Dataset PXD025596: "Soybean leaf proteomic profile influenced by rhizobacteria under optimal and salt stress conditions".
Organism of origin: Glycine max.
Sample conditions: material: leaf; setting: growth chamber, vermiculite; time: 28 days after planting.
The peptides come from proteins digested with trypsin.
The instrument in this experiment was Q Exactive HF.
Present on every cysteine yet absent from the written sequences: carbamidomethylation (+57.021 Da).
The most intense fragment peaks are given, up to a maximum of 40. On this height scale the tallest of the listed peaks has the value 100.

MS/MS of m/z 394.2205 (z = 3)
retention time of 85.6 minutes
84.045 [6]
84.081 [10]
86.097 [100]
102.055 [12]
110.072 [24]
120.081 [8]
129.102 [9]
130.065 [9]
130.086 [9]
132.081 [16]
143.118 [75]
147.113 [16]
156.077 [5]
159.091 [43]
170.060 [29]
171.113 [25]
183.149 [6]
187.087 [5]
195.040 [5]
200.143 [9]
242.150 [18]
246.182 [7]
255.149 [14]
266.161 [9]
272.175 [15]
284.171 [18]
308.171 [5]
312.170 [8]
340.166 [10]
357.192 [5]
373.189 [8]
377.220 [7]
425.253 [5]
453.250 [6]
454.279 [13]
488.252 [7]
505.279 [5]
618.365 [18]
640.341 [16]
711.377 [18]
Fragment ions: 84.045 is imm E-H2O; 84.081 is imm K-NH3; 86.097 is imm L/I; 102.055 is imm E; 110.072 is imm H; 129.102 is y1-H2O; 130.086 is y1-NH3; 143.118 is internal LG-CO; 147.113 is y1; 159.091 is imm W; 171.113 is internal LG; 242.150 is internal GLA; 266.161 is y2-H2O; 272.175 is a2; 284.171 is y2; 308.171 is internal GLH; 357.192 is b3; 454.279 is y4; 640.341 is y6; 711.377 is y7
First choice: WLGLAGEGLHK
ID confidence: 0.99
Elemental formula: C55H85N15O14 | Monoisotopic mass: 1179.6400 Da | Precursor error: -0.3 ppm | Share of listed intensity explained: 70% | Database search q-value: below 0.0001 | Precursor neutral mass: 1179.640 Da | Order not fixed by the main ion series: W1-G3, G6-E7, G8-L9